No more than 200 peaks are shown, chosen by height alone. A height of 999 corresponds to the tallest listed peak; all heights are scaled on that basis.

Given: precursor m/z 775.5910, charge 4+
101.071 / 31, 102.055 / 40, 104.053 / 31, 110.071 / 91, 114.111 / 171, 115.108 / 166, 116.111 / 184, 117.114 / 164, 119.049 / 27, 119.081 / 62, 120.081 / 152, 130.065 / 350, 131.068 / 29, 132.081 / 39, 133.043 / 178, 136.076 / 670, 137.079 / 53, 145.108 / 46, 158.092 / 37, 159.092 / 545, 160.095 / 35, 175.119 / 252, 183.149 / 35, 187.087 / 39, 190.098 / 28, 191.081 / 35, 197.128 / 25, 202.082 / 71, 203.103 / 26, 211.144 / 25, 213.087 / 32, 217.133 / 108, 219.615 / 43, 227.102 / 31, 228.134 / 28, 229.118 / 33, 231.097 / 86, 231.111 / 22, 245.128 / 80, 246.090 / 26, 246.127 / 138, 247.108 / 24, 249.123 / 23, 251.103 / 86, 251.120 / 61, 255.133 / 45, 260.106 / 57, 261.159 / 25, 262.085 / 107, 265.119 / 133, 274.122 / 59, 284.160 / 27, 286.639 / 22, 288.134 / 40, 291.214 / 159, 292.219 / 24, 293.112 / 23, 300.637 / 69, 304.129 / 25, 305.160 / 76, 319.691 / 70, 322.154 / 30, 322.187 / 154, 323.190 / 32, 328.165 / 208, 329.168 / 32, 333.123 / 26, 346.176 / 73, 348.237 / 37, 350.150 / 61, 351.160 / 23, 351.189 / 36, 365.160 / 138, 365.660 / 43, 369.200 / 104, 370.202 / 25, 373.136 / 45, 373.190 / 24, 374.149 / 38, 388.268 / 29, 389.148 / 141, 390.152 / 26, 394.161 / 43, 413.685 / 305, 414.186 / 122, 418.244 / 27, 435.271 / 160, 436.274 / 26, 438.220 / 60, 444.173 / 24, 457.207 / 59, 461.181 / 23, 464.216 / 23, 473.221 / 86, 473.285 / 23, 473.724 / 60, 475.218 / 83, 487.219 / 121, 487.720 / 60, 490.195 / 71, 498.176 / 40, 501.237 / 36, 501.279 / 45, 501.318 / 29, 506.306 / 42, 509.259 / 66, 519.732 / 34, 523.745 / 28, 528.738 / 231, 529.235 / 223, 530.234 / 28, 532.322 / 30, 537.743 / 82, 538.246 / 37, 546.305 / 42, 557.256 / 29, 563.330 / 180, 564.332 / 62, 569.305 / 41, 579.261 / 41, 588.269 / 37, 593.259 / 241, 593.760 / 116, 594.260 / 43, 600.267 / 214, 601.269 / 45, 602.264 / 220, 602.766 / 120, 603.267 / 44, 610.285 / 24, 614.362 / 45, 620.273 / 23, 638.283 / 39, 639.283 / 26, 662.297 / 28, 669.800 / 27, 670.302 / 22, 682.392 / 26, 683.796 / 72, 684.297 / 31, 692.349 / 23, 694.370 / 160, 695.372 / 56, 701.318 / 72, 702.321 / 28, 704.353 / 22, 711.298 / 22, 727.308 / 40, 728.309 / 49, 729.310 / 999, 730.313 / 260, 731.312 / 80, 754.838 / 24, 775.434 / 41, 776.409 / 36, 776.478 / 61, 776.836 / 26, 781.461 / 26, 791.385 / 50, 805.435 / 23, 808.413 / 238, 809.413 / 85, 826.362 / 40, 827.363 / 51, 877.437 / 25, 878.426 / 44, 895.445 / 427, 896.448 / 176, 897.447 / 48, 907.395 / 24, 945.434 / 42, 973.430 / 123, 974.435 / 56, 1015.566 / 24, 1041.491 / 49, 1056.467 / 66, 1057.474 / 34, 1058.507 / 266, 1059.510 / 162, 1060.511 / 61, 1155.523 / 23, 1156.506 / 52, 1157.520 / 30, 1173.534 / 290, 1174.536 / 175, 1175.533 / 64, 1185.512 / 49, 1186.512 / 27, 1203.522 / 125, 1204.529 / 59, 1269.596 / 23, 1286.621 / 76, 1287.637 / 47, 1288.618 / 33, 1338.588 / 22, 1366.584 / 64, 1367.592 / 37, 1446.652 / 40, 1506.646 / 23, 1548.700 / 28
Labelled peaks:
| m/z | ion |
|---|---|
| 175.119 | y1 +R |
| 322.187 | y2 +F |
| 435.271 | y3 +L |
| 563.330 | y4 +Q |
| 694.370 | y5 +M |
| 808.413 | y6 +N |
| 895.445 | y7 +S |
| 1058.507 | y8 +Y |
| 1173.534 | y9 +D |
| 1286.621 | y10 +L |
| 1446.652 | y11 +C[+57.0215] |
| 369.200 | b2 +[+144.1021]-SH |
| 265.119 | b3²⁺ +C[+57.0215] |
| 600.267 | b4 +A |
| 300.637 | b4²⁺ |
| 729.310 | b5 +E |
| 365.160 | b5²⁺ |
| 826.362 | b6 +P |
| 413.685 | b6²⁺ |
| 973.430 | b7 +F |
| 487.219 | b7²⁺ |
| 537.743 | b8²⁺ +T |
| 1203.522 | b9 +E |
| 602.264 | b9²⁺ |
| 1366.584 | b10 +Y |
| 683.796 | b10²⁺ |
| 827.363 | b12²⁺ +WT |
| 158.092 | y1-NH3 |
| 305.160 | y2-NH3 |
| 418.244 | y3-NH3 |
| 546.305 | y4-NH3 |
| 791.385 | y6-NH3 |
| 877.437 | y7-H2O |
| 878.426 | y7-NH3 |
| 1041.491 | y8-NH3 |
| 1155.523 | y9-H2O |
| 1156.506 | y9-NH3 |
| 1269.596 | y10-NH3 |
| 351.189 | b2-H2O |
| 711.298 | b5-H2O |
| 1056.467 | b8-H2O |
| 528.738 | b8-H2O²⁺ |
| 1185.512 | b9-H2O |
| 593.259 | b9-H2O²⁺ |
| 501.237 | a3 |
| 701.318 | a5 |
| 945.434 | a7 |
| 1175.533 | a9 |
| 1338.588 | a10 |
| 202.082 | internal SN |
| 203.103 | internal TE-CO |
| 213.087 | internal TE-H2O |
| 217.133 | internal PF-CO |
| 227.102 | internal EP |
| 229.118 | internal LD |
| 231.097 | internal TE |
| 231.111 | internal FT-H2O |
| 245.128 | internal PF |
| 246.090 | internal NM |
| 246.127 | internal C[+57.0215]L-CO |
| 249.123 | internal FT |
| 251.103 | internal YS |
| 260.106 | internal MQ |
| 261.159 | internal LF |
| 262.085 | internal TC[+57.0215] |
| 274.122 | internal C[+57.0215]L |
| 288.134 | internal WT |
| 293.112 | internal EY |
| 322.154 | internal YW-CO |
| 328.165 | internal PFT-H2O |
| 333.123 | internal SNM |
| 346.176 | internal PFT |
| 350.150 | internal YW |
| 373.190 | internal MQL |
| 374.149 | internal NMQ |
| 389.148 | internal C[+57.0215]LD |
| 394.161 | internal TEY |
| 461.181 | internal SNMQ |
| 475.218 | internal EPFT |
| 490.195 | internal TC[+57.0215]LD |
| 498.176 | internal HC[+57.0215]AE |
| 638.283 | internal PFTEY |
| 101.071 | imm Q |
| 102.055 | imm E |
| 104.053 | imm M |
| 110.071 | imm H |
| 120.081 | imm F |
| 133.043 | imm C(cam) |
| 136.076 | imm Y |
| 159.092 | imm W |
| 145.108 | cleaved tag |
| 114.111 | tag reporter |
| 115.108 | tag reporter |
| 116.111 | tag reporter |
| 117.114 | tag reporter |
| 137.079 | imm Y 13C |
| 160.095 | imm W 13C |
| 323.190 | y2 13C |
| 329.168 | internal PFT-H2O 13C |
| 365.660 | b5²⁺ 13C |
| 370.202 | b2 13C |
| 390.152 | internal C[+57.0215]LD 13C |
| 414.186 | b6²⁺ 13C |
| 436.274 | y3 13C |
| 487.720 | b7²⁺ 13C |
| 529.235 | b8-H2O²⁺ 13C |
| 538.246 | b8²⁺ 13C |
| 564.332 | y4 13C |
| 593.760 | b9-H2O²⁺ 13C |
| 594.260 | b9-H2O²⁺ 13C2 |
| 601.269 | b4 13C |
| 602.766 | b9²⁺ 13C |
| 603.267 | b9²⁺ 13C2 |
| 639.283 | internal PFTEY 13C |
| 684.297 | b10²⁺ 13C |
| 695.372 | y5 13C |
| 702.321 | a5 13C |
| 730.313 | b5 13C |
| 731.312 | b5 13C2 |
| 809.413 | y6 13C |
| 896.448 | y7 13C |
| 897.447 | y7 13C2 |
| 974.435 | b7 13C |
| 1057.474 | b8-H2O 13C |
| 1059.510 | y8 13C |
| 1060.511 | y8 13C2 |
| 1174.536 | y9 13C |
| 1186.512 | b9-H2O 13C |
| 1204.529 | b9 13C |
| 1367.592 | b10 13C |
Candidate: [+144.1021]-SHC[+57.0215]AEPFTEYWTC[+57.0215]LDYSNMQLFR
Probability: 99%
Elemental formula: C135[13C]3H195N34[15N]O41S3 | Intensity explained: 82% | Cleavages seen: 20 of 22 | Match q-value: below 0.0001 | Source protein: NADH dehydrogenase [ubiquinone] 1 alpha subcomplex subunit 8 (Ndufa8, Q9DCJ5) | Position in protein: 76-98 | Measured neutral mass: 3098.335 Da

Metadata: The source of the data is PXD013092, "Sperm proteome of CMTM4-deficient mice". The sample is from Mus musculus. Conditions of this sample: material: sperm; itraq mix: Cmtm4 knockout and wild type. Peptides were generated by digestion with trypsin. The measurements were made on Q Exactive.